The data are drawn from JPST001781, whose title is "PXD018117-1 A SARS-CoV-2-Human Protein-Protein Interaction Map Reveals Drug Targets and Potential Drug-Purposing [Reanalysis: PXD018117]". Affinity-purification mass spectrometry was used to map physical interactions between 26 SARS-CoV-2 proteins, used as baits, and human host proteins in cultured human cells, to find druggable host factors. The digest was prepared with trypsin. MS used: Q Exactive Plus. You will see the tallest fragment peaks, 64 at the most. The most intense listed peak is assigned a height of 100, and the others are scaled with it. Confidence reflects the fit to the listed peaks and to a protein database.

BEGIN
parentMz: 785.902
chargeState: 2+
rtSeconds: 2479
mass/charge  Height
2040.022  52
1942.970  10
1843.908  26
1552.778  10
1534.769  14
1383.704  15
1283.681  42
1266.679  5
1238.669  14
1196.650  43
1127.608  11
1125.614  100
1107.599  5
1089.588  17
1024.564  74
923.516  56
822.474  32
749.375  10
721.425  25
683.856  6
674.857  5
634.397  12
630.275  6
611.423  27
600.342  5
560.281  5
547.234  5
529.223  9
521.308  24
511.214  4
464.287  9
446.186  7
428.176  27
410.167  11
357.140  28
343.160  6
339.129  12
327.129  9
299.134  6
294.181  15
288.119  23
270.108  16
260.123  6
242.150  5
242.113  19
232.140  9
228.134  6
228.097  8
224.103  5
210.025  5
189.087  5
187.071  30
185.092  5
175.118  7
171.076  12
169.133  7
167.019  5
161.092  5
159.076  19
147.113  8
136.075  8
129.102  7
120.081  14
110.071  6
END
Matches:
1) DATSATTTTSLGGLFK 0.99
Modified residues: none
Monoisotopic mass: 1569.7886 Da
Explained intensity: 65%
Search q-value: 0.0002
Annotation: 120.081 (imm. F), 129.102 (y1-H2O), 147.113 (y1), 159.076 (a2), 161.092 (int. TS-CO), 171.076 (int. TS-H2O), 187.071 (b2), 189.087 (int. TS), 228.134 (int. LGG), 260.123 (a3), 270.108 (b3-H2O), 288.119 (b3), 294.181 (y2), 357.140 (b4-H2O), 428.176 (b5-H2O), 446.186 (b5), 464.287 (y4), 521.308 (y5), 529.223 (b6-H2O), 547.234 (b6), 630.275 (b7-H2O), 634.397 (y6), 683.856 (y14-H2O(2+)), 721.425 (y7), 822.474 (y8), 923.516 (y9), 1024.564 (y10), 1107.599 (y11-H2O), 1125.614 (y11), 1196.650 (y12), 1283.681 (y13)